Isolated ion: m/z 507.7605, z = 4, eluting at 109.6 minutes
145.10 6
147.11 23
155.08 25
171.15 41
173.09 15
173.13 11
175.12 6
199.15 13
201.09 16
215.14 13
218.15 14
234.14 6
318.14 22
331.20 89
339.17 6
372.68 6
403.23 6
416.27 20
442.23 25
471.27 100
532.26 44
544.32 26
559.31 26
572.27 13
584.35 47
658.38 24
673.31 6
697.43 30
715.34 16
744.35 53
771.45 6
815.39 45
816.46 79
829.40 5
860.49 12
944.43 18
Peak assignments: 147.11 y1 +K, 234.14 y2 +S, 331.20 y3 +P, 559.31 y5 +VE, 658.38 y6 +V, 442.23 b7^2, 572.27 b9^2 +EM
Candidate: QHQFDKVEMVQVVEPSK
Assignment confidence: high, 90%
Mods: none; Molecular formula: C89H142N24O28S; Monoisotopic mass: 2027.0146 Da; Intensity explained: 22%; Cleavages seen: 7 of 16; Protein match: Serine--tRNA ligase (serS, Q88FT2); Location: 280-296; Neutral mass: 2027.013 Da; Residues the ladder does not order: Q1-V7, E8-M9, V10-Q11, V13-E14

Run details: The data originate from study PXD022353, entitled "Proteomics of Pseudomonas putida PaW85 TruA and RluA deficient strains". The biological source of the sample is Pseudomonas putida KT2440. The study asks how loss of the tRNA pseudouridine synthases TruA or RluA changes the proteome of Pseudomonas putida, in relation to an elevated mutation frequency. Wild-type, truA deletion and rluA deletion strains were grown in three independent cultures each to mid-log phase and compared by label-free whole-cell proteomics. Recorded for this sample: strain: PaW85 (KT2440 isogenic); material: whole cells; genotype: truA deletion; medium: M9 glucose + casamino acids; time: mid-log phase. Protease: trypsin. Mass spectrometer: LTQ Orbitrap XL.